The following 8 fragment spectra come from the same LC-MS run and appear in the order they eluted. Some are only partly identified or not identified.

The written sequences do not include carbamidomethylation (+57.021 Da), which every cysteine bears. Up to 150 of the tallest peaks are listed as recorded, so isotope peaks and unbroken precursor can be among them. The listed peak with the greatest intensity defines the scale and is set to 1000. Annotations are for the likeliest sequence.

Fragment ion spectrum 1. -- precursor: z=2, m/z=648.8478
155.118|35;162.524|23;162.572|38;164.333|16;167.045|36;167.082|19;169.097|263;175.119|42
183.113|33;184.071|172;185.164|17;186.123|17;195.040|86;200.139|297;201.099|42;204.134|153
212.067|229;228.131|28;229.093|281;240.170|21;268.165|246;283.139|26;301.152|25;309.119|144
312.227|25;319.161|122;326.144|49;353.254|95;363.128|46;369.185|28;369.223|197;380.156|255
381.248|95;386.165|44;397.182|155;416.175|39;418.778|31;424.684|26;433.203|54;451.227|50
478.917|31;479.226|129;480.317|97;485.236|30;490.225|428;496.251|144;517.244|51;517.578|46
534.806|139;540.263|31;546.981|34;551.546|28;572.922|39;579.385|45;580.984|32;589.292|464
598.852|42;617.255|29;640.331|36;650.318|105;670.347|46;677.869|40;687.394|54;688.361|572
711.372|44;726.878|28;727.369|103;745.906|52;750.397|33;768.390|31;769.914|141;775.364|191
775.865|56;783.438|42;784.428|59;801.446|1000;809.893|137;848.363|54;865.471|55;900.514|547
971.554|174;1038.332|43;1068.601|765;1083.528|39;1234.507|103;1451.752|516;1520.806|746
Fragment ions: 169.097 is int(PA), 186.123 is y2-H2O, 201.099 is a2, 204.134 is y2, 212.067 is b2-NH3, 229.093 is b2, 268.165 is int(PAV), 283.139 is int(NPA), 301.152 is y3-H2O, 309.119 is b3-NH3, 312.227 is int(VLV), 319.161 is y3, 326.144 is b3, 369.185 is a4, 380.156 is b4-NH3, 381.248 is int(PAVL), 386.165 is int(VGNN(deam)), 397.182 is b4, 416.175 is y4-NH3, 433.203 is y4, 479.226 is b5-NH3, 480.317 is int(PAVLV), 490.225 is y5, 496.251 is b5, 534.806 is y11 2+, 579.385 is int(PAVLVV), 589.292 is y6, 640.331 is parent-NH3 2+, 688.361 is y7, 801.446 is y8, 900.514 is y9, 971.554 is y10, 1068.601 is y11
Best candidate: NNPAVLVVGNN(deam)GK
Chance of being right: 99%
Theoretical neutral mass: 1295.6834 Da
Order not fixed by the main ion series: G12-K13

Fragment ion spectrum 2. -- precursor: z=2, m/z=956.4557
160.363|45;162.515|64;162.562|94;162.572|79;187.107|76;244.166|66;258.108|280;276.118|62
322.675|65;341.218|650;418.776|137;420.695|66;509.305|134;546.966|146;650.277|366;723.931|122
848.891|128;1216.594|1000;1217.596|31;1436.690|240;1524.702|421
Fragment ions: 244.166 is y2, 258.108 is b3-H2O, 276.118 is b3, 341.218 is y3, 509.305 is y5, 1216.594 is y12, 1217.596 is y12 13C, 1436.690 is y14
Best candidate: STSISGYGSGYQTNPAPPK
Chance of being right: 90%
Theoretical neutral mass: 1910.9010 Da
Order not fixed by the main ion series: S1-S3, I4-S5, G6-Y7, G8-N14, P15-A16, P18-K19

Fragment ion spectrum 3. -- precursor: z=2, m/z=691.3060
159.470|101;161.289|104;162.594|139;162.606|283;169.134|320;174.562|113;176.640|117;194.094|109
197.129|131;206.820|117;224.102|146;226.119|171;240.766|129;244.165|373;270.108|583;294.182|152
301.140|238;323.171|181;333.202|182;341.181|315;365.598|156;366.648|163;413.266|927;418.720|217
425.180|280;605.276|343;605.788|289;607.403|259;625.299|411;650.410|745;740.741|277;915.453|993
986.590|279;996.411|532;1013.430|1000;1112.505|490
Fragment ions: 169.134 is int(PV-CO), 197.129 is int(PV), 244.165 is y2, 270.108 is b3, 425.180 is y3, 605.276 is y10 2+, 625.299 is y5, 915.453 is y8-H3PO4, 996.411 is y8-NH3, 1013.430 is y8, 1112.505 is y9
Best candidate: DGPVCEVTVT(ph)PK
Chance of being right: 98%
Theoretical neutral mass: 1380.5996 Da
Order not fixed by the main ion series: D1-G2, C5-V7, T8-V9, P11-K12

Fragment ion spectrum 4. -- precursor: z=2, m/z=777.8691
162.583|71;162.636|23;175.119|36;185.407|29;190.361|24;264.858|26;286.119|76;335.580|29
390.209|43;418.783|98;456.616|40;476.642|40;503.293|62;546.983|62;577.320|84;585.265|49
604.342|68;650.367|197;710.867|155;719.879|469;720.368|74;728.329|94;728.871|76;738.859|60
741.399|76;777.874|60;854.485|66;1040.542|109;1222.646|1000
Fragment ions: 175.119 is y1, 390.209 is y3, 503.293 is y4, 577.320 is y10 2+, 604.342 is y5, 741.399 is y6, 777.874 is parent 2+, 854.485 is y7, 1040.542 is y9, 1222.646 is y11-H2O
Best candidate: FS(ph)SLGELHTISQR
Chance of being right: 50%
Competing matches: FSS(ph)LGELHTISQR [50%]
Localization is not certain.

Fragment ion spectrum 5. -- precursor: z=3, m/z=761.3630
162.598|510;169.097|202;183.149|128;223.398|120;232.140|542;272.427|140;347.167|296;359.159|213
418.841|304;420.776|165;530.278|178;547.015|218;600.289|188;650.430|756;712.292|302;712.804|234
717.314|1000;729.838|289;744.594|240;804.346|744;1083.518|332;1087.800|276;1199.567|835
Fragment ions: 169.097 is int(PA), 232.140 is y2, 347.167 is y3, 359.159 is y7 2+, 600.289 is y12 2+, 717.314 is y7, 804.346 is y8, 1083.518 is b10, 1199.567 is y12
Best candidate: DQGAQMEPLLPAVQSPASDN(deam)GR
Chance of being right: 60%

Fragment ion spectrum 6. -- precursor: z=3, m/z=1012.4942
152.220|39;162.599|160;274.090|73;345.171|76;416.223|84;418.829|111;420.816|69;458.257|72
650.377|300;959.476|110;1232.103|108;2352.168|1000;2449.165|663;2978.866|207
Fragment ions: 345.171 is b4, 416.223 is y4, 458.257 is b5
Best candidate: SSLGIQPQEFPAY(ph)VRVSPLHFAN(deam)GSPR
Chance of being right: 20%
Competing matches: SSLGIQ(deam)PQEFPAY(ph)VRVSPLHFANGSPR [15%]; SSLGIQPQEFPAYVRVS(ph)PLHFANGSPR via the M+1 peak [15%]

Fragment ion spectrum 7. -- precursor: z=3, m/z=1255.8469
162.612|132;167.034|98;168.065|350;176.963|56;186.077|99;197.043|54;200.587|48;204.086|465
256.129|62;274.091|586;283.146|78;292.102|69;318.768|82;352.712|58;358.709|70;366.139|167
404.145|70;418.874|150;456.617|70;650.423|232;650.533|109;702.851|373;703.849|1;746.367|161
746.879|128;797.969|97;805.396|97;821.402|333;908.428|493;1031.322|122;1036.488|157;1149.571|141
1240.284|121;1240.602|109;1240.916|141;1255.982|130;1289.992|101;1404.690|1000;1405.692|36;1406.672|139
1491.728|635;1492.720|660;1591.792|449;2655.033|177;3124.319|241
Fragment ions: 256.129 is b3, 702.851 is y13 2+, 746.367 is y14 2+, 821.402 is y7, 908.428 is y8, 1031.322 is b17 2+, 1036.488 is y9, 1149.571 is y10, 1404.690 is y13, 1405.692 is y13 13C, 1491.728 is y14, 1492.720 is y14 13C
Best candidate: GTPQHFMS(ph)EDMDDMDEDIVSPGTLQSPSMMSLR via the M+1 peak
Chance of being right: 90%
Theoretical neutral mass: 3763.5221 Da
Order not fixed by the main ion series: G1-P3, Q4-D17, I18-V19, P21-T23, P27-R33

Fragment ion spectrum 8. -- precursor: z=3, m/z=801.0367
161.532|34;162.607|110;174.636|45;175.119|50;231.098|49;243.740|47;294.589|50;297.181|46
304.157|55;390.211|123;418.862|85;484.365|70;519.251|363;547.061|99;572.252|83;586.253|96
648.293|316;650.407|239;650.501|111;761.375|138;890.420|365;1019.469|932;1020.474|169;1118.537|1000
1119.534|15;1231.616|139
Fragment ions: 175.119 is y1, 390.211 is y3, 519.251 is y4, 572.252 is b6-H3PO4, 648.293 is y5, 761.375 is y6, 890.420 is y7, 1019.469 is y8, 1020.474 is y8 13C, 1118.537 is y9, 1119.534 is y9 13C, 1231.616 is y10
Best candidate: ANS(ph)VMSALTNTLVEELEESQR
Chance of being right: 40%
Competing matches: ANS(ph)AMTVVTNTLVEELEESQR [30%]; ANSAMT(ph)VVTNTLVEELEESQR [10%]; ANSAMTVVT(ph)NTLVEELEESQR [5%]

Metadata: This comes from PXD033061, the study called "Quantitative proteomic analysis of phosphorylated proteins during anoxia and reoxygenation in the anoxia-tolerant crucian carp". Sample origin: Carassius carassius. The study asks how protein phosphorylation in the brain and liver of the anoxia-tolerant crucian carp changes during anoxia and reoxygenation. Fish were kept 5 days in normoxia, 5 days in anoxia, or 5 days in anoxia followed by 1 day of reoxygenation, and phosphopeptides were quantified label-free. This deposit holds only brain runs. Sample details: material: brain; extract: phosphopeptides (TiO2 enrichment). The peptides come from proteins digested with trypsin. The measurements were made on Q Exactive.